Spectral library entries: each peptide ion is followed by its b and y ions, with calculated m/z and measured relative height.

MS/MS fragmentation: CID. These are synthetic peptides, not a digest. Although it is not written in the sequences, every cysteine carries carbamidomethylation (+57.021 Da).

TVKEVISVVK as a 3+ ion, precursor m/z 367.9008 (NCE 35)
147.113;3 y1
165.113;1 b3++
173.128;11 y3++
201.123;11 b2
216.644;14 y4++
246.181;9 y2
273.186;11 y5++
279.168;5 b5++
322.721;4 y6++
329.218;2 b3
335.710;45 b6++
345.250;10 y3
379.226;2 b7++
387.242;1 y7++
428.761;1 b8++
432.282;100 y4
451.289;33 y8++
458.261;4 b4
478.295;1 b9++
500.824;2 y9++
545.366;8 y5
557.329;44 b5
644.434;1 y6
670.413;8 b6
757.445;1 b7
773.477;1 y7
856.514;1 b8

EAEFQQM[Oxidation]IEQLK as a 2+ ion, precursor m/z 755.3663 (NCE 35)
260.197;15 y2
330.130;8 b3
388.255;30 y3
389.212;6 y6++
453.242;1 y7++
477.198;6 b4
517.271;91 y8++
517.298;91 y4
590.805;40 y9++
605.257;11 b5
630.382;47 y5
690.845;4 y11++
733.315;8 b6
777.417;53 y6
880.351;10 b7
905.476;100 y7
993.435;23 b8
1033.535;50 y8
1122.477;19 b9
1180.603;33 y9
1250.536;16 b10
1309.646;3 y10
1363.620;25 b11
1380.683;1 y11

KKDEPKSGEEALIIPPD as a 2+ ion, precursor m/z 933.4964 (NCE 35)
328.150;43 y3
372.224;1 b3
441.234;3 y4
500.259;1 b9++
501.267;2 b4
554.318;1 y5
598.320;1 b5
600.299;1 b11++
634.840;1 y12++
656.841;2 b12++
667.403;1 y6
683.367;1 y13++
713.383;9 b13++
726.414;2 b6
738.440;1 y7
747.888;1 y14++
769.925;40 b14++
805.401;1 y15++
813.446;2 b7
818.451;16 b15++
866.978;18 b16++
867.482;7 y8
869.449;5 y16++
870.468;2 b8
996.525;1 y9
999.511;1 b9
1053.546;1 y10
1128.553;2 b10
1140.578;1 y11
1199.590;1 b11
1268.673;1 y12
1312.674;2 b12
1365.726;2 y13
1425.758;11 b13
1494.769;1 y14
1538.842;100 b14
1609.796;1 y15
1737.891;1 y16

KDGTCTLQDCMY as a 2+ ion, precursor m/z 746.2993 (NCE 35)
244.129;4 b2
301.151;3 b3
313.122;21 y2
332.142;1 b6++
402.198;6 b4
473.152;19 y3
510.227;6 b9++
562.229;20 b5
588.179;21 y4
590.242;25 b10++
655.762;100 b11++
663.277;30 b6
716.238;63 y5
776.361;81 b7
829.322;23 y6
904.419;78 b8
930.370;16 y7
1019.446;39 b9
1090.400;10 y8
1179.477;44 b10
1191.448;2 y9
1248.469;5 y10
1310.517;14 b11
1363.496;2 y11

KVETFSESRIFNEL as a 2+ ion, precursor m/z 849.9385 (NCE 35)
261.145;1 y2
357.213;9 b3
375.187;7 y3
411.206;1 b7++
458.261;4 b4
504.261;6 y8++
522.256;7 y4
532.772;5 b9++
547.777;1 y9++
589.314;5 b10++
605.329;14 b5
621.312;2 y10++
635.340;5 y5
662.848;20 b11++
671.836;2 y11++
692.361;8 b6
719.870;38 b12++
736.357;5 y12++
784.391;100 b13++
785.891;7 y13++
791.441;15 y6
821.404;44 b7
878.473;52 y7
908.436;6 b8
1007.516;23 y8
1064.537;22 b9
1094.548;78 y9
1177.621;32 b10
1241.616;35 y10
1324.690;28 b11
1342.664;43 y11
1438.733;4 b12
1471.706;54 y12
1567.775;1 b13
1570.775;21 y13

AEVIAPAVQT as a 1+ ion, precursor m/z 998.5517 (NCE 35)
300.155;1 b3
347.193;1 y3
413.239;2 b4
418.230;1 y4
484.277;9 b5
515.282;100 y5
581.329;2 b6
586.320;40 y6
652.366;17 b7
699.404;8 y7
751.435;97 b8
798.472;3 y8
879.493;60 b9

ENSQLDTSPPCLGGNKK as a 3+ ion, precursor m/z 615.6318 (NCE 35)
195.129;1 y3++
244.093;2 b2
252.150;1 y5++
275.208;1 y2
308.692;1 y6++
331.125;1 b3
388.708;2 y7++
389.251;2 y3
437.234;2 y8++
446.272;1 y4
459.183;1 b4
485.761;37 y9++
503.294;3 y5
529.277;27 y10++
572.267;3 b5
579.800;38 y11++
616.378;1 y6
637.314;100 y12++
687.294;2 b6
693.856;78 y13++
757.885;11 y14++
776.408;1 y7
788.342;1 b7
801.401;23 y15++
849.891;1 b16++
858.423;2 y16++
873.461;1 y8
875.374;1 b8
970.514;1 y9
972.427;1 b9
1057.546;1 y10
1069.480;1 b10
1158.594;1 y11
1229.510;1 b11

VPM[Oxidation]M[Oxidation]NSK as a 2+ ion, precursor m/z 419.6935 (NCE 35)
147.113;4 y1
197.128;3 b2
234.145;1 y2
248.115;1 y4++
321.633;4 y5++
344.164;1 b3
348.188;1 y3
370.159;100 y6++
491.199;1 b4
495.223;1 y4
605.242;1 b5
642.259;6 y5
692.274;4 b6
739.311;6 y6

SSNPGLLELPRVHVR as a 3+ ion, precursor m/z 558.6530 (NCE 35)
175.071;1 b2
175.119;1 y1
206.127;1 y3++
255.661;1 y4++
274.187;1 y2
289.114;2 b3
333.712;1 y5++
382.238;2 y6++
386.167;1 b4
411.246;1 y3
438.780;4 y7++
443.188;1 b5
503.301;3 y8++
510.315;1 y4
559.843;1 y9++
582.822;1 b11++
616.385;5 y10++
632.356;1 b12++
644.896;8 y11++
666.416;1 y5
669.357;1 b7
693.422;100 y12++
750.420;22 b14++
750.444;22 y13++
763.469;1 y6
793.960;1 y14++
798.399;1 b8
876.553;1 y7
911.483;1 b9
1005.595;1 y8
1008.536;1 b10
1118.679;1 y9

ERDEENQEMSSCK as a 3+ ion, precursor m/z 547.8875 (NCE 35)
201.093;2 b3++
241.107;2 y4++
286.151;3 b2
306.628;20 y5++
307.143;20 y2
330.135;3 b5++
371.149;4 y6++
387.157;8 b6++
394.175;20 y3
401.178;4 b3
435.178;15 y7++
451.186;41 b7++
481.208;62 y4
492.200;14 y8++
515.707;79 b8++
530.221;100 b4
581.227;35 b9++
612.248;89 y5
621.242;4 y10++
624.743;17 b10++
659.263;16 b5
668.260;7 b11++
678.756;5 y11++
741.291;45 y6
748.275;11 b12++
773.306;12 b6
869.349;5 y7
901.365;7 b7
1030.407;3 b8

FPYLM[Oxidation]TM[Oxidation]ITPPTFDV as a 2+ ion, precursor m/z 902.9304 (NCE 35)
380.182;2 y3
408.192;1 b3
521.276;1 b4
578.282;1 y5
668.311;1 b5
675.335;90 y6
769.359;2 b6
776.383;9 y7
889.467;1 y8
916.394;1 b7
1029.478;8 b8
1036.502;1 y9
1130.526;100 b9
1137.550;1 y10
1227.579;1 b10
1284.585;1 y11
1397.669;1 y12
1425.679;3 b12
1560.732;1 y13
1572.748;1 b13